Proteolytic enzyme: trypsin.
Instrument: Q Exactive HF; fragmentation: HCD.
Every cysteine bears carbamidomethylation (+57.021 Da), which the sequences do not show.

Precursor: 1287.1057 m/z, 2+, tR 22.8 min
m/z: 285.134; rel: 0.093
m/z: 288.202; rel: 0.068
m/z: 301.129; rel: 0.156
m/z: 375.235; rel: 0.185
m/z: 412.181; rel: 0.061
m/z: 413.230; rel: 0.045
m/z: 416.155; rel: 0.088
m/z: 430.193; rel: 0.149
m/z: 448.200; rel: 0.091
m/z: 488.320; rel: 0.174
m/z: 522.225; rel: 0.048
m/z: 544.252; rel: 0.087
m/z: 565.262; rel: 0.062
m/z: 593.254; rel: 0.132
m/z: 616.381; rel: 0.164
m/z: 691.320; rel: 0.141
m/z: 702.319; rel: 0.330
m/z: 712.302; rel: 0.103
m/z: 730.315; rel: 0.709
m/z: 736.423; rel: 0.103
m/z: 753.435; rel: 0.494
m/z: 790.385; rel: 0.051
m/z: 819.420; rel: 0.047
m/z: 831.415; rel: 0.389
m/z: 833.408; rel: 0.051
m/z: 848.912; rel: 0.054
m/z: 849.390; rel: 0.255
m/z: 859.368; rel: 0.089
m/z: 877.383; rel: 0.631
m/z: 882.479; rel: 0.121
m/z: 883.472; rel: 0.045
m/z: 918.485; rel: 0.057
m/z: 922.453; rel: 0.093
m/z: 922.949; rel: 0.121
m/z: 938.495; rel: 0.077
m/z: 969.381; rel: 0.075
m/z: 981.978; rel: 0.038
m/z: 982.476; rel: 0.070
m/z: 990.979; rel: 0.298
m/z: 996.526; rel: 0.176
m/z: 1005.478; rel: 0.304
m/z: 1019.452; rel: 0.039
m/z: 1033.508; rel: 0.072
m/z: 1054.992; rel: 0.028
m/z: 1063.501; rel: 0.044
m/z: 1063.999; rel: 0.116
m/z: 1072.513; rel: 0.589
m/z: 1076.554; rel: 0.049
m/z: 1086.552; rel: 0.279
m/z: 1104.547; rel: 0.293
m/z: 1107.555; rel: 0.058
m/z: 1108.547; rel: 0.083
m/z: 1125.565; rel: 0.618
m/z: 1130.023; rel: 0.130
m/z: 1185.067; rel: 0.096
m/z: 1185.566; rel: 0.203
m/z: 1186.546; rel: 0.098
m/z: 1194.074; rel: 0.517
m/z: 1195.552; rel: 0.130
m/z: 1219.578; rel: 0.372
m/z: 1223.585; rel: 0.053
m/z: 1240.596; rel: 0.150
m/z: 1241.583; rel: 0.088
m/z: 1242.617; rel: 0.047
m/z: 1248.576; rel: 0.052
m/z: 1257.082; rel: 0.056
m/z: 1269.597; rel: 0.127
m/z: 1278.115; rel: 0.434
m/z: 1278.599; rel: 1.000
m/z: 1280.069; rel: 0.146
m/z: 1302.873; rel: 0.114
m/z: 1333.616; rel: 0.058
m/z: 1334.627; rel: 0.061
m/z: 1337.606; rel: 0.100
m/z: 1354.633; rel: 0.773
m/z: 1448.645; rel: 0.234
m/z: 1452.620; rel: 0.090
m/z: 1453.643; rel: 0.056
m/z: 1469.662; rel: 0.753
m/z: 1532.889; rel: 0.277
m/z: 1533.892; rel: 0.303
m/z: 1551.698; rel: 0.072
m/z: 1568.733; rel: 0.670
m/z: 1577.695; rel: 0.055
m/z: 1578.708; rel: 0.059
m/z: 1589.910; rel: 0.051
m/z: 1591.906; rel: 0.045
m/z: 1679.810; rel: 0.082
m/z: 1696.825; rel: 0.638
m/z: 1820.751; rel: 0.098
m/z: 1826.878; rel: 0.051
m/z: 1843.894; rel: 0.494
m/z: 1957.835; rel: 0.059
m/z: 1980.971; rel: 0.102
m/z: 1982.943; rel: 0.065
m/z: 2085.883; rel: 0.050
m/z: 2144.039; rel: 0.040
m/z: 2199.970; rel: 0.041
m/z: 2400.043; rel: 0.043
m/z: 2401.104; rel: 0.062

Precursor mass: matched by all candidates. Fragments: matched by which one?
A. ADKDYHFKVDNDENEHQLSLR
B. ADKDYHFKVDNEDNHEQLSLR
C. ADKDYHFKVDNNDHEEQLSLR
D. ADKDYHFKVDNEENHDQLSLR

A

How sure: 99%
Fragment matches: y2 at 288.202, y3 at 375.235, y4 at 488.320, y5 at 616.381, y6 at 753.435, y7 at 882.479, y8 at 996.526, y9 at 1125.565, y10 at 1240.596, y11 at 1354.633, y12 at 1469.662, y13 at 1568.733, y14 at 1696.825, y14++ at 848.912, y15 at 1843.894, y15++ at 922.453, y16 at 1980.971, y16++ at 990.979, y17++ at 1072.513, y18++ at 1130.023, y19++ at 1194.074, b4 at 430.193, b5 at 593.254, b6 at 730.315, b7 at 877.383, b8 at 1005.478, b9 at 1104.547, b10 at 1219.578, b11 at 1333.616, b12 at 1448.645, b13 at 1577.695, b16 at 1957.835, b17 at 2085.883, y9-H2O at 1107.555, y9-NH3 at 1108.547, y11-NH3 at 1337.606, y13-NH3 at 1551.698, y14-NH3 at 1679.810, y15-NH3 at 1826.878, y16-H2O++ at 981.978, y16-NH3++ at 982.476, y17-H2O++ at 1063.501, y17-NH3++ at 1063.999, y19-H2O++ at 1185.067, y19-NH3++ at 1185.566, b4-H2O at 412.181, b6-H2O at 712.302, b7-H2O at 859.368, a5 at 565.262, a6 at 702.319, a7 at 849.390, a9 at 1076.554, prec-NH3++ at 1278.599, int(HF) at 285.134, int(YH) at 301.129, int(HFK) at 413.230, int(DYH) at 416.155, int(YHF) at 448.200, int(KDYH) at 544.252, y15++ isotope at 922.949, b11 isotope at 1334.627, b13 isotope at 1578.708